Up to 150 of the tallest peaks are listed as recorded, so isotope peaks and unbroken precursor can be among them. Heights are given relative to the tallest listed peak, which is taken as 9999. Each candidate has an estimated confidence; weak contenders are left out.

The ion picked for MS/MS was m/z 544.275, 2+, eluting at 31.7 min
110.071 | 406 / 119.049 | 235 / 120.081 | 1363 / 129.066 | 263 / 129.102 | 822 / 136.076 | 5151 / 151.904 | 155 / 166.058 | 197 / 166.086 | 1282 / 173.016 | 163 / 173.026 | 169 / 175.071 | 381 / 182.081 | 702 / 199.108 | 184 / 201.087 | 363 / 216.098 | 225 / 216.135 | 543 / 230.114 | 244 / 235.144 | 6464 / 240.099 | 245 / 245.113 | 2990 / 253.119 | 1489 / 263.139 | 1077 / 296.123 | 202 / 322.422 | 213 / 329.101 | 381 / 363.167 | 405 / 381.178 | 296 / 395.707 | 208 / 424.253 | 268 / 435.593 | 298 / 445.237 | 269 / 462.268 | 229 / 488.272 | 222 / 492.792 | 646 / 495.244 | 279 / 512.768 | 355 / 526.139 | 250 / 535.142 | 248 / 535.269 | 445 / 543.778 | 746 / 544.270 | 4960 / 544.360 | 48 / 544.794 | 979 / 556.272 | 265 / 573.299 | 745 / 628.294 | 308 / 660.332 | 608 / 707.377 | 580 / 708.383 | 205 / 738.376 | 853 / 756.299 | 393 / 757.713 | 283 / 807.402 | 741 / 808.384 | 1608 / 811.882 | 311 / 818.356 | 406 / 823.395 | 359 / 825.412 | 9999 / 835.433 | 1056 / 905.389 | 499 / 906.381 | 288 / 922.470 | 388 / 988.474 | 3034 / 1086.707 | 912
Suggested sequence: VYSKTQQSF
Confidence in the match: very strong
PTMs: none | Formula: C49H74N12O16 | Calculated mass: 1086.5346 Da | Matched intensity: 61% | Bond coverage: 6 of 8 | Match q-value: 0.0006 | Source protein: Ubiquitin-associated protein 2-like (UBAP2L, Q14157) | Protein positions: 985-993 | Precursor neutral mass: 1086.535 Da | Order not shown by the fragments: K4-Q6
Marked peaks:
* 120.081 = Imm-F
* 136.076 = Imm-Y
* 166.086 = y1
* 216.098 = internal-QS
* 216.135 = internal-SK
* 230.114 = internal-TQ
* 235.144 = a2
* 253.119 = y2
* 263.139 = b2
* 363.167 = y3-H2O
* 381.178 = y3
* 535.269 = precursor-H2O²⁺
* 707.377 = b6
* 708.383 = b6 M+1
* 738.376 = y6
* 807.402 = y7-H2O
* 808.384 = y7-NH3
* 825.412 = y7
* 835.433 = b7
* 922.470 = b8
* 988.474 = y8

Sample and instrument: The material is from Homo sapiens. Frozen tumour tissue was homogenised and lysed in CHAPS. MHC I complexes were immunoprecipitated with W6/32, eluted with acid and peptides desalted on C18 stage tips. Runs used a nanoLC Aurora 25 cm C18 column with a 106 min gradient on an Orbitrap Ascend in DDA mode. The peptides were measured without protease digestion. Instrument: Orbitrap Ascend.